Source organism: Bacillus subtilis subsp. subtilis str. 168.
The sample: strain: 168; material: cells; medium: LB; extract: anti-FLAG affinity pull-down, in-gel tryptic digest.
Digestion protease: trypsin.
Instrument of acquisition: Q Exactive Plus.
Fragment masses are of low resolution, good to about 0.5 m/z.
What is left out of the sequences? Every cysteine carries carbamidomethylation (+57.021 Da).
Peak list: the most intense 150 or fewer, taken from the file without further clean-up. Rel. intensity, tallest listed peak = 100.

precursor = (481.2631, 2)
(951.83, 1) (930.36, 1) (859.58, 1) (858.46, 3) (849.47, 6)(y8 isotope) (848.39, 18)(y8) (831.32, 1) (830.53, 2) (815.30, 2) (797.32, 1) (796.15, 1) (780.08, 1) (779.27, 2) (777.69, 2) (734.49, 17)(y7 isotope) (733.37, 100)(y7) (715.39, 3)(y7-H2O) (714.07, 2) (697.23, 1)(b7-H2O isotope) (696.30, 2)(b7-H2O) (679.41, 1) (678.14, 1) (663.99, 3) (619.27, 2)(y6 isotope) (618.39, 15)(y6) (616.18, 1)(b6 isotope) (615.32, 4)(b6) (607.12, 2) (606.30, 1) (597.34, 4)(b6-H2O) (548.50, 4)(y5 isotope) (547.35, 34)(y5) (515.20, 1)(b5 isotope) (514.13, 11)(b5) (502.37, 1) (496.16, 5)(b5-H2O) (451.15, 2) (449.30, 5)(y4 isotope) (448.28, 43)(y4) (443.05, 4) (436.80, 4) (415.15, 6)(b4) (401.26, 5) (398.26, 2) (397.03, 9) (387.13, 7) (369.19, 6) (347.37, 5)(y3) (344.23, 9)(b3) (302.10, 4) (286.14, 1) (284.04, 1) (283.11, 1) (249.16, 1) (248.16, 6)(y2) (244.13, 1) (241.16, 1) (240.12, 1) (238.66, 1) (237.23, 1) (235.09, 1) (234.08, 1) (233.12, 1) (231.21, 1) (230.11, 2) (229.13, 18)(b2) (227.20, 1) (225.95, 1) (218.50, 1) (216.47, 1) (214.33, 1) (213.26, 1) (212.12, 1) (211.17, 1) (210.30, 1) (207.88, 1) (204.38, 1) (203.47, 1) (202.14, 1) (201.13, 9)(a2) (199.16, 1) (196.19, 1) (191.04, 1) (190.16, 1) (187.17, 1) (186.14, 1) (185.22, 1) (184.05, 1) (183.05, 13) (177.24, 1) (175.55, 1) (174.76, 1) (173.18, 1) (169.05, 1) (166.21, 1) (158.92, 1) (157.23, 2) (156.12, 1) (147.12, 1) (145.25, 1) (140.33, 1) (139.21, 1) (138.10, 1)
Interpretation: LDDAVTVTK, 99%
Modified residues: none
Intensity explained: 76%
Cleavages seen: 7 of 8
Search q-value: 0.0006
Protein match: Ribonuclease R (rnr, O32231)
Protein positions: 267-275
Taxon: Bacillus subtilis
Precursor neutral mass: 960.512 Da
Specificity: one end was not made by the enzyme